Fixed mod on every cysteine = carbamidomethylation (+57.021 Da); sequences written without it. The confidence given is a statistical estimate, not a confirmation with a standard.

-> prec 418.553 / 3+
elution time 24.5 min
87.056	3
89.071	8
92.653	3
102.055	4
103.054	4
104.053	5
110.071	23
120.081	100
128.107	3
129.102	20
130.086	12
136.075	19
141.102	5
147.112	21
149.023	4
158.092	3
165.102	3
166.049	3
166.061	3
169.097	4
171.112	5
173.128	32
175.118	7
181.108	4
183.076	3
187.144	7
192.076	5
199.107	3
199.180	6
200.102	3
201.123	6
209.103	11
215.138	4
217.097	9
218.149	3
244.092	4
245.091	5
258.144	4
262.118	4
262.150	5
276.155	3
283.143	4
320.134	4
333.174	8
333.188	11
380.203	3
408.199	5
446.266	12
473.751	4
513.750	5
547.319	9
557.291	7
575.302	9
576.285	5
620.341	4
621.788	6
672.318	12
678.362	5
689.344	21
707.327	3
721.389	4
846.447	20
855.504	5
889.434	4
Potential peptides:
- AQAHPAMTLASR [firm]
Calculated monoisotopic mass: 1252.6346 Da | Intensity explained: 22% | Cleavages seen: 8 of 11 | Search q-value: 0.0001 | From protein: Si:ch211-210b2.2 (LOC115569421, A0A671TIB5) | Residues: 799-810 | Species: Sparus aurata | Precursor neutral mass: 1252.637 Da | Order taken from the database: A1-Q2, A3-H4, P5-A6
Identified fragments: imm. H at 110.071, y8 at 846.447, y4 at 446.266, y3 at 333.188, y5 at 547.319, y1 at 175.118, b6 at 576.285, y6 at 678.362, b4 at 408.199, y2 at 262.150, imm. M at 104.053, y1-NH3 at 158.092, b2-NH3 at 183.076, b2 at 200.102, b7 at 707.327, a4 at 380.203

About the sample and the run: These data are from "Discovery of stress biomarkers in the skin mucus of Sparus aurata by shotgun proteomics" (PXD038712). The biological material was derived from Sparus aurata. Sample details: material: skin mucus; treatment: hypoxia. The proteins were cleaved with trypsin. Instrument: Q Exactive.